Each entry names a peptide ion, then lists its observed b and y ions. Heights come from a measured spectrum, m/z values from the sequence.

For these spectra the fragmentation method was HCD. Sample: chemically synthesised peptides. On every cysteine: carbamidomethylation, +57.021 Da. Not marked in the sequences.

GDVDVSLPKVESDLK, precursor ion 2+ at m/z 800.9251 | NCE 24
• 147.113 / 0.13 = y1
• 260.197 / 0.61 = y2
• 272.124 / 0.05 = b3
• 387.151 / 0.29 = b4
• 462.256 / 0.10 = y4
• 486.219 / 0.23 = b5
• 558.319 / 0.11 = y10^2
• 573.251 / 0.12 = b6
• 591.298 / 0.07 = y5
• 607.853 / 0.27 = y11^2
• 665.367 / 0.18 = y12^2
• 671.330 / 0.04 = b13^2
• 686.336 / 0.14 = b7
• 690.367 / 0.05 = y6
• 714.901 / 0.54 = y13^2
• 727.872 / 0.01 = b14^2
• 772.414 / 0.02 = y14^2
• 783.388 / 0.02 = b8
• 818.462 / 0.03 = y7
• 911.483 / 0.01 = b9
• 915.515 / 1.00 = y8
• 1010.552 / 0.07 = b10
• 1028.599 / 0.18 = y9
• 1115.631 / 0.61 = y10
• 1139.594 / 0.06 = b11
• 1214.699 / 0.07 = y11
• 1226.626 / 0.01 = b12
• 1329.726 / 0.07 = y12
• 1341.653 / 0.40 = b13
• 1454.737 / 0.08 = b14

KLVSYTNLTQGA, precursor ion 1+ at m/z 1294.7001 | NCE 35
• 242.186 / 0.12 = b2
• 275.135 / 0.21 = y3
• 341.255 / 0.51 = b3
• 376.183 / 0.24 = y4
• 428.287 / 0.26 = b4
• 489.267 / 0.07 = y5
• 591.350 / 0.66 = b5
• 603.310 / 0.07 = y6
• 692.398 / 0.69 = b6
• 806.441 / 0.65 = b7
• 867.421 / 0.04 = y8
• 919.525 / 1.00 = b8
• 954.453 / 0.03 = y9
• 1020.572 / 0.53 = b9
• 1148.631 / 0.32 = b10
• 1205.652 / 0.10 = b11

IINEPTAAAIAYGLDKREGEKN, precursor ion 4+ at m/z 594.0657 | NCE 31
• 133.061 / 0.04 = y1
• 227.175 / 0.46 = b2
• 261.156 / 0.05 = y2
• 341.218 / 0.14 = b3
• 430.733 / 0.16 = y7^2
• 436.890 / 0.04 = y11^3
• 447.220 / 0.02 = y4
• 460.569 / 0.06 = y12^3
• 470.261 / 0.10 = b4
• 488.246 / 0.02 = y8^2
• 498.263 / 0.07 = y13^3
• 521.942 / 0.03 = y14^3
• 544.788 / 0.02 = y9^2
• 545.621 / 0.02 = y15^3
• 569.300 / 0.01 = y16^3
• 573.299 / 0.23 = y10^2
• 576.262 / 0.01 = y5
• 602.983 / 0.02 = y17^3
• 635.334 / 1.00 = y18^3
• 654.831 / 0.42 = y11^2
• 668.361 / 0.02 = b6
• 690.349 / 0.58 = y12^2
• 732.363 / 0.02 = y6
• 739.398 / 0.08 = b7
• 746.891 / 0.25 = y13^2
• 782.410 / 0.26 = y14^2
• 810.436 / 0.08 = b8
• 817.928 / 0.23 = y15^2
• 853.447 / 0.21 = y16^2
• 860.458 / 0.06 = y7
• 881.473 / 0.09 = b9
• 903.971 / 0.16 = y17^2
• 952.497 / 0.67 = y18^2
• 975.485 / 0.02 = y8
• 1017.019 / 0.04 = y19^2
• 1074.040 / 0.02 = y20^2
• 1145.591 / 0.03 = y10
• 1308.654 / 0.01 = y11
• 1379.691 / 0.01 = y12

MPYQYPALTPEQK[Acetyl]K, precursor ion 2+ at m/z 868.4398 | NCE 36
• 147.113 / 0.02 = y1
• 229.101 / 0.08 = b2
• 317.218 / 0.29 = y2
• 392.164 / 0.38 = b3
• 445.277 / 0.10 = y3
• 520.222 / 0.25 = b4
• 527.301 / 0.02 = y9^2
• 574.320 / 0.04 = y4
• 671.372 / 1.00 = y5
• 683.286 / 0.08 = b5
• 772.420 / 0.23 = y6
• 851.376 / 0.02 = b7
• 885.504 / 0.09 = y7
• 956.541 / 0.07 = y8
• 1053.594 / 0.52 = y9
• 1216.657 / 0.09 = y10

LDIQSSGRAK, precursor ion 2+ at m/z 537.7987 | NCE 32
• 147.113 / 0.08 = y1
• 218.150 / 0.02 = y2
• 229.118 / 0.30 = b2
• 342.202 / 0.07 = b3
• 367.201 / 0.10 = y7^2
• 423.743 / 0.27 = y8^2
• 431.272 / 0.08 = y4
• 470.261 / 0.02 = b4
• 481.257 / 0.15 = y9^2
• 518.305 / 0.21 = y5
• 605.337 / 1.00 = y6
• 733.395 / 0.61 = y7
• 846.479 / 0.22 = y8
• 857.448 / 0.02 = b8
• 961.506 / 0.14 = y9

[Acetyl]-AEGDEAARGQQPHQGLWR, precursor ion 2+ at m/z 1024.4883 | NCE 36
• 175.119 / 0.45 = y1
• 243.098 / 0.11 = b2
• 300.119 / 0.09 = b3
• 361.198 / 0.13 = y2
• 415.146 / 0.13 = b4
• 474.282 / 0.05 = y3
• 531.304 / 0.22 = y4
• 544.189 / 0.19 = b5
• 578.255 / 0.02 = b11^2
• 603.810 / 0.02 = y10^2
• 615.226 / 0.13 = b6
• 659.362 / 0.14 = y5
• 681.861 / 0.05 = y11^2
• 686.263 / 0.04 = b7
• 695.311 / 0.11 = b13^2
• 717.379 / 0.05 = y12^2
• 752.898 / 0.33 = y13^2
• 759.340 / 0.13 = b14^2
• 787.851 / 0.21 = b15^2
• 796.421 / 0.06 = y6
• 817.419 / 1.00 = y14^2
• 842.364 / 0.14 = b8
• 844.393 / 0.11 = b16^2
• 874.932 / 0.02 = y15^2
• 893.474 / 0.57 = y7
• 899.385 / 0.03 = b9
• 903.443 / 0.35 = y16^2
• 937.432 / 0.02 = b17^2
• 967.964 / 0.01 = y17^2
• 1021.533 / 0.10 = y8
• 1027.444 / 0.11 = b10
• 1149.591 / 0.05 = y9
• 1155.503 / 0.34 = b11
• 1206.613 / 0.31 = y10
• 1252.555 / 0.02 = b12
• 1389.614 / 0.09 = b13
• 1517.673 / 0.02 = b14
• 1574.694 / 0.01 = b15
• 1687.778 / 0.01 = b16

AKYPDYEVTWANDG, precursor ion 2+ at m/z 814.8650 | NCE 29
• 191.066 / 0.24 = y2
• 200.139 / 0.69 = b2
• 305.109 / 0.85 = y3
• 363.203 / 0.58 = b3
• 376.146 / 0.64 = y4
• 534.256 / 0.19 = b9^2
• 562.226 / 0.25 = y5
• 663.273 / 0.28 = y6
• 738.346 / 0.23 = b6
• 867.388 / 0.26 = b7
• 966.457 / 0.77 = b8
• 1067.504 / 1.00 = b9
• 1253.584 / 0.85 = b10
• 1324.621 / 0.78 = b11

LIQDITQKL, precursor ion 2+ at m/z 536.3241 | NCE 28
• 132.102 / 0.04 = y1
• 227.175 / 0.34 = b2
• 260.197 / 0.13 = y2
• 355.234 / 0.08 = b3
• 359.211 / 0.02 = y6^2
• 388.255 / 0.05 = y3
• 423.240 / 0.14 = y7^2
• 470.261 / 0.08 = b4
• 479.782 / 0.09 = y8^2
• 489.303 / 0.20 = y4
• 583.345 / 0.04 = b5
• 602.387 / 0.10 = y5
• 684.393 / 0.02 = b6
• 717.414 / 0.33 = y6
• 812.451 / 0.03 = b7
• 845.473 / 1.00 = y7
• 958.557 / 0.11 = y8

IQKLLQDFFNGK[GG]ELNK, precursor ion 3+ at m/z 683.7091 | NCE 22
• 147.113 / 0.11 = y1
• 242.150 / 0.42 = b2
• 261.156 / 0.16 = y2
• 362.739 / 0.02 = b6^2
• 370.245 / 0.05 = b3
• 373.214 / 0.01 = y5^2
• 374.240 / 0.08 = y3
• 401.725 / 0.08 = y6^2
• 420.253 / 0.10 = b7^2
• 458.746 / 0.18 = y7^2
• 483.329 / 0.11 = b4
• 493.787 / 0.18 = b8^2
• 503.282 / 0.11 = y4
• 532.280 / 0.17 = y8^2
• 567.321 / 0.19 = b9^2
• 596.413 / 0.12 = b5
• 605.814 / 0.20 = y9^2
• 624.343 / 0.12 = b10^2
• 652.854 / 0.04 = b11^2
• 663.328 / 0.15 = y10^2
• 724.472 / 0.09 = b6
• 727.357 / 0.14 = y11^2
• 745.420 / 0.11 = y5
• 773.922 / 0.08 = b12^2
• 783.899 / 0.19 = y12^2
• 802.442 / 0.34 = y6
• 838.444 / 0.12 = b13^2
• 839.499 / 0.15 = b7
• 840.441 / 0.32 = y13^2
• 894.986 / 0.16 = b14^2
• 904.489 / 1.00 = y14^2
• 916.485 / 0.47 = y7
• 952.007 / 0.14 = b15^2
• 968.518 / 0.15 = y15^2
• 986.567 / 0.15 = b8
• 1063.553 / 0.18 = y8
• 1133.635 / 0.08 = b9
• 1210.621 / 0.03 = y9
• 1247.678 / 0.03 = b10
• 1325.648 / 0.03 = y10

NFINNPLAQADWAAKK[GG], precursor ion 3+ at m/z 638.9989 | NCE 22
• 261.156 / 0.09 = y1
• 262.119 / 0.26 = b2
• 359.206 / 0.05 = y5^2
• 375.203 / 0.15 = b3
• 389.251 / 0.05 = y2
• 416.719 / 0.03 = y6^2
• 452.238 / 0.03 = y7^2
• 460.288 / 0.13 = y3
• 489.246 / 0.05 = b4
• 516.267 / 0.10 = y8^2
• 531.325 / 0.16 = y4
• 551.786 / 0.05 = y9^2
• 603.289 / 0.12 = b5
• 608.328 / 0.03 = y10^2
• 656.854 / 0.25 = y11^2
• 700.341 / 0.03 = b6
• 713.875 / 0.09 = y12^2
• 717.404 / 0.22 = y5
• 770.897 / 0.46 = y13^2
• 813.425 / 0.07 = b7
• 827.439 / 1.00 = y14^2
• 827.920 / 0.70 = b15^2
• 832.431 / 0.23 = y6
• 884.462 / 0.07 = b8
• 900.973 / 0.11 = y15^2
• 903.468 / 0.14 = y7
• 1031.527 / 0.09 = y8
• 1102.564 / 0.09 = y9
• 1198.585 / 0.09 = b11